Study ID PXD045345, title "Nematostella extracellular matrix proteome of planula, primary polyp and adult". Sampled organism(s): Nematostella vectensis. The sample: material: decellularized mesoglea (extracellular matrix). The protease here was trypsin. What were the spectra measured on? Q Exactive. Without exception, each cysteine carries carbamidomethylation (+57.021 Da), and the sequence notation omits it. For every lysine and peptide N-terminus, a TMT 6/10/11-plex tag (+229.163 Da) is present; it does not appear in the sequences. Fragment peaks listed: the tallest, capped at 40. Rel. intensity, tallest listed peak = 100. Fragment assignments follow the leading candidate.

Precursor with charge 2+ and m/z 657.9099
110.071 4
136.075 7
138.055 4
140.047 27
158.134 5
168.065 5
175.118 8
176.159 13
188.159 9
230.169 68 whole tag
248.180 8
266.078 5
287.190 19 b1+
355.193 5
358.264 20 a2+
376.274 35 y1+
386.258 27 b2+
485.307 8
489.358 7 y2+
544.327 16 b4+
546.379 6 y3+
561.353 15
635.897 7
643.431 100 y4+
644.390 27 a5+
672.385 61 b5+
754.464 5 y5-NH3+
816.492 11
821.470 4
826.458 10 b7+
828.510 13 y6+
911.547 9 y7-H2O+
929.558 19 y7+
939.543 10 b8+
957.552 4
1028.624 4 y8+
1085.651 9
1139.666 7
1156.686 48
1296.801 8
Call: GVTGQPGLK (secure, 99%)
Calculated mass: 1313.8073 Da
Backbone bonds with an ion: 8 of 8
Observed mass: 1313.805 Da
Order not fixed by the main ion series: none